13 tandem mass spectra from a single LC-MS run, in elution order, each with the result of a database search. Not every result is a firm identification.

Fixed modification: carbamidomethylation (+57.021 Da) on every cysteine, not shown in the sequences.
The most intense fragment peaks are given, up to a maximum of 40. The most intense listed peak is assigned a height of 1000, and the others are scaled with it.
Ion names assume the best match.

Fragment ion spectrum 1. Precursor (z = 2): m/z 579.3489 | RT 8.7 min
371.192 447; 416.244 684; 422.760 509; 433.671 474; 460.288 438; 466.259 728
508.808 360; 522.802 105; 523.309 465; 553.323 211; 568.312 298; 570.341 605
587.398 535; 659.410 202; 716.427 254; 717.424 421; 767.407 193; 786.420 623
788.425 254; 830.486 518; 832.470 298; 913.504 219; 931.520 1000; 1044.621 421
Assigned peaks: nothing assigned
Rank 1: no confident match

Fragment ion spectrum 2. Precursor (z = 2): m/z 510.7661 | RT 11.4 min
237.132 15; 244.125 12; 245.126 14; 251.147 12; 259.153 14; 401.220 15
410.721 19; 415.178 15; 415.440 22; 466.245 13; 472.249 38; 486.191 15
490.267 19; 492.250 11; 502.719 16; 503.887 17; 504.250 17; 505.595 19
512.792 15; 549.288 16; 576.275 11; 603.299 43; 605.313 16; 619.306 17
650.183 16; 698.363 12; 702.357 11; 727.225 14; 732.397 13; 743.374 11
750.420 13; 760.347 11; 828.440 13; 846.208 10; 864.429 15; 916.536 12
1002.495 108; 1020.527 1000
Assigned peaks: nothing assigned
Rank 1: no peptide assigned

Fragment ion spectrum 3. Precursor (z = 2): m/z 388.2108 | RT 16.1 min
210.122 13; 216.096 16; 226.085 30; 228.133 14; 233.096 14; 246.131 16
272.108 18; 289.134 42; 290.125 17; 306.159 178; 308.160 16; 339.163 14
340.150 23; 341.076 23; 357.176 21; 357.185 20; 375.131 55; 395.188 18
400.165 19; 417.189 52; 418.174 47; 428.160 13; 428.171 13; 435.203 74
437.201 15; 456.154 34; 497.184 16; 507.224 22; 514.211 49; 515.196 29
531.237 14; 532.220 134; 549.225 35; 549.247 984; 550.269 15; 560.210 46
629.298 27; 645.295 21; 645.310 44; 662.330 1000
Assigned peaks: nothing assigned
Rank 1: no reliable match

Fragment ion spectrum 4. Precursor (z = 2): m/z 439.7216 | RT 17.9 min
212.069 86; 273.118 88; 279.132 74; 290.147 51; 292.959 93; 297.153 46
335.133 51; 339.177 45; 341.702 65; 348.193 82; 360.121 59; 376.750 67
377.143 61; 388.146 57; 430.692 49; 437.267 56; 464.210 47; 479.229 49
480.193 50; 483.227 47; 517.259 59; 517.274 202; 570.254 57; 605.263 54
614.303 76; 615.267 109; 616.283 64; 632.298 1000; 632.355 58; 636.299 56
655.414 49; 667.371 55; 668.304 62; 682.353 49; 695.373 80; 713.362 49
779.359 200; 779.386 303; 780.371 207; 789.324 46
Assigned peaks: nothing assigned
Rank 1: none found

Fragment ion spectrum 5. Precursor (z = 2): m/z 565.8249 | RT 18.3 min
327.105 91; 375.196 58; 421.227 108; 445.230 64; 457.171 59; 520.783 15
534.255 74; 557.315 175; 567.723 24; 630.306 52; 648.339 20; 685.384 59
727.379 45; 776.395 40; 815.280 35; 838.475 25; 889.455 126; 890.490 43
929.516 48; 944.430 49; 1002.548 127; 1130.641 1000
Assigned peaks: nothing assigned
Rank 1: no confident match

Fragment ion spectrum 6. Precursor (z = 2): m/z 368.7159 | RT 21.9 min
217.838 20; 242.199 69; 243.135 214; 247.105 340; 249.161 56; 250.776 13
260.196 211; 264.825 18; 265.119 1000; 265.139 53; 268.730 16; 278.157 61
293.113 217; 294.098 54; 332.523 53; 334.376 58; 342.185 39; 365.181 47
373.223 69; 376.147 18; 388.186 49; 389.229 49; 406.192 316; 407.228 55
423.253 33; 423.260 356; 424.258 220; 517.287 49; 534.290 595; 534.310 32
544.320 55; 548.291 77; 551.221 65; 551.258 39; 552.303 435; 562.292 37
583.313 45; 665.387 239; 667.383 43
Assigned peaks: nothing assigned
Rank 1: no reliable match

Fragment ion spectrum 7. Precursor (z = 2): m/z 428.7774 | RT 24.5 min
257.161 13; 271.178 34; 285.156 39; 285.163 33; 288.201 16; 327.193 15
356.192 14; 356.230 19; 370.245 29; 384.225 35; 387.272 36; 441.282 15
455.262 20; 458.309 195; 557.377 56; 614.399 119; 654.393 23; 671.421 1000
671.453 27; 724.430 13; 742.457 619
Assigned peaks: nothing assigned
Rank 1: none found
A peptide near this m/z would explain some peaks: LAGGVAVIR, 2+, precursor 428.27. Ions: 288.201 y2; 387.272 y3; 458.309 y4; 557.377 y5; 614.399 y6; 671.421 y7; 742.457 y8

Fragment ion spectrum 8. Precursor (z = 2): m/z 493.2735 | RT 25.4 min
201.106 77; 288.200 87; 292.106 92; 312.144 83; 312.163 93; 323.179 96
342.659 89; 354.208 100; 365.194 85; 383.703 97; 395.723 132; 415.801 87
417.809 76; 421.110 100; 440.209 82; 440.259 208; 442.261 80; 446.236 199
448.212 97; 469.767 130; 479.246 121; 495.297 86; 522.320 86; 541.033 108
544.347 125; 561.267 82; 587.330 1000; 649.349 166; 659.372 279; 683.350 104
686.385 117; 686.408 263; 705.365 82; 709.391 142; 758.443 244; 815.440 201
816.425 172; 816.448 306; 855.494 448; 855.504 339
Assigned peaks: 440.259 y4; 587.330 y5; 686.408 y6; 815.440 y7
Rank 1: GIEVFVGHK, 0.75
Likely also present: MPVDQLGVK, 2+, precursor 493.77. Ions: 544.347 y5; 659.372 y6; 758.443 y7; 855.494 y8

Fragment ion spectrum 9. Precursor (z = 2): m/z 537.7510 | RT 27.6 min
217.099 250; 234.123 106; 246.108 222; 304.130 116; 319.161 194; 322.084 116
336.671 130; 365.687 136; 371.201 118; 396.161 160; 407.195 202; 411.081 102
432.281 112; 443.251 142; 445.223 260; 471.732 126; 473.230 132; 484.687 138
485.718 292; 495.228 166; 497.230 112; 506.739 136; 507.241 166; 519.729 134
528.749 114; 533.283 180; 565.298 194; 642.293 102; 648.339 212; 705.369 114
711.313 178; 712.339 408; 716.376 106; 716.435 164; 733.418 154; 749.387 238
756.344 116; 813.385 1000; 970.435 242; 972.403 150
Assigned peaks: nothing assigned
Rank 1: not identified

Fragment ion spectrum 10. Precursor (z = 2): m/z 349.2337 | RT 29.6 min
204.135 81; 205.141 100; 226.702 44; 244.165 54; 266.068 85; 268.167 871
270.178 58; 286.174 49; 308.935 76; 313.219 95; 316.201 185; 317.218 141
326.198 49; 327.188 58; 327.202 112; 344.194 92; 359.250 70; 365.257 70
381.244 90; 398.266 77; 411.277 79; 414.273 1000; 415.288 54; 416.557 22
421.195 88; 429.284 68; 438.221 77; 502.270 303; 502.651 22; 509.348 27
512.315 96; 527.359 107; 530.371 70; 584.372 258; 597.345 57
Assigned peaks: 204.135 y2; 268.167 internal GIP; 317.218 y3; 381.244 b4; 414.273 y4; 527.359 y5; 584.372 y6
Rank 1: LGIPLGK, 0.90
Cleavages seen: 5 of 6
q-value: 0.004

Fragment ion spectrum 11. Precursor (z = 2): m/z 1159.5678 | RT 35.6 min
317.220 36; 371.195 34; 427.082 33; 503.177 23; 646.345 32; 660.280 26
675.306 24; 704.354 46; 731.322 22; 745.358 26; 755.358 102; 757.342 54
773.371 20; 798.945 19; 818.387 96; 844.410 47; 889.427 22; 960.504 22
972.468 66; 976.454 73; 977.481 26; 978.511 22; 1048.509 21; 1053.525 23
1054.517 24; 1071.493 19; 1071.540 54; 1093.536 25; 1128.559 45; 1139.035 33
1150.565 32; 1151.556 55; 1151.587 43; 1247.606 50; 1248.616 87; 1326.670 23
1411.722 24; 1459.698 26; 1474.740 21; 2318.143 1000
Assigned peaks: nothing assigned
Rank 1: none found
A peptide near this m/z would explain some peaks: INTSEEVAQVGTISANGEAEIGK, 2+, precursor 1159.08. Ions: 317.220 y3; 646.345 y6; 773.371 b7; 844.410 b8; 972.468 b9; 1128.559 b11

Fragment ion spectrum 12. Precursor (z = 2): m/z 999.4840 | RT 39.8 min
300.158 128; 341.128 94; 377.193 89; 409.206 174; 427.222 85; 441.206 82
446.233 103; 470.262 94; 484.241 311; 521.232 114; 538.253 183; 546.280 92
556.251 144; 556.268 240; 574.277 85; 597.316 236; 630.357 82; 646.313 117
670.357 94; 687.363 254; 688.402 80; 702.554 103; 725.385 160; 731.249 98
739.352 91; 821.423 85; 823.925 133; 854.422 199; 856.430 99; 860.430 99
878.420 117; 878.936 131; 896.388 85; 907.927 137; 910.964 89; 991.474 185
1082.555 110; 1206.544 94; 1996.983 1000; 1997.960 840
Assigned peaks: nothing assigned
Rank 1: no confident match

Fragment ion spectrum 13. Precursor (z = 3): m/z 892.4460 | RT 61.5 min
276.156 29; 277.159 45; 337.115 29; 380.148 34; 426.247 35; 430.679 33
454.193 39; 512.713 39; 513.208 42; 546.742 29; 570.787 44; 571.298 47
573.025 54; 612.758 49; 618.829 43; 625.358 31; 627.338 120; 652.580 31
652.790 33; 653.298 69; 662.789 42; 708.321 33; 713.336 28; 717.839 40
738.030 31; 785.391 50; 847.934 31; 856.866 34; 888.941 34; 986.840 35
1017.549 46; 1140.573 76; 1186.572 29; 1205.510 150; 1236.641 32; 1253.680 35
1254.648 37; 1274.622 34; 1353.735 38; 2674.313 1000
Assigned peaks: nothing assigned
Rank 1: unknown

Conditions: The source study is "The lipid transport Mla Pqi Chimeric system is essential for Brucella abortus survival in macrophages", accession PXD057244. The sample is from Brucella abortus. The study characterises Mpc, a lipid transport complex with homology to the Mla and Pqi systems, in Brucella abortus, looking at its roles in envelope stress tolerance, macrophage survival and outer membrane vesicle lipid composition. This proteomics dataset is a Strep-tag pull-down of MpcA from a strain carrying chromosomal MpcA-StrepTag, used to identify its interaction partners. Digestion protease: trypsin. MS instrument: timsTOF Pro.